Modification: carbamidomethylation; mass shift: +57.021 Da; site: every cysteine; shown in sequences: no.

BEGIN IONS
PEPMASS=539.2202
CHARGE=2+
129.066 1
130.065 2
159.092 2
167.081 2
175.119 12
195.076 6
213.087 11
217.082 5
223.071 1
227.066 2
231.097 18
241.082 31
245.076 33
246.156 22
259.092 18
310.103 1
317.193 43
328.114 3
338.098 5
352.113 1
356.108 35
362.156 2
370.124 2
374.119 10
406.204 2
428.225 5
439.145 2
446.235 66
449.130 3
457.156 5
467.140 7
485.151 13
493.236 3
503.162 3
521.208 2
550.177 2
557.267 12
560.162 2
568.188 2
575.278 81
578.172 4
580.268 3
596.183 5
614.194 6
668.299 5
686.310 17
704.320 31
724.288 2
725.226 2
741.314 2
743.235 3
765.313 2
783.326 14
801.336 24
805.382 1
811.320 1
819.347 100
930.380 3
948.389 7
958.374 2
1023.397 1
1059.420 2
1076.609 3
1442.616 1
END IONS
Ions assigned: {"175.119": "y1", "246.156": "y2", "317.193": "y3", "446.235": "y4", "575.278": "y5", "704.320": "y6", "819.347": "y7", "948.389": "y8", "259.092": "b2", "374.119": "b3", "503.162": "b4", "428.225": "y4-H2O", "557.267": "y5-H2O", "686.310": "y6-H2O", "801.336": "y7-H2O", "930.380": "y8-H2O", "241.082": "b2-H2O", "356.108": "b3-H2O", "485.151": "b4-H2O", "614.194": "b5-H2O", "743.235": "b6-H2O", "231.097": "a2", "217.082": "int. ED-CO", "227.066": "int. ED-H2O", "245.076": "int. ED"}
Peptide: EEDEEEAAR - confident, 99%
Precursor error: +0.0 ppm; From protein: Lymphocyte-specific protein 1 (Lsp1, P19973); Location: 30-38; Organism: Mus musculus; Observed mass: 1076.426 Da; Order not fixed by the main ion series: none

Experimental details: Sample: Mus musculus. Recorded for this sample: material: CD4+ effector T cells; extract: Strep-Tactin affinity purification of PD-1 complexes. enzyme=trypsin. Instrument = Orbitrap Fusion Lumos. Multiply charged fragments may be listed at their singly charged m/z, since the data were charge-deconvoluted.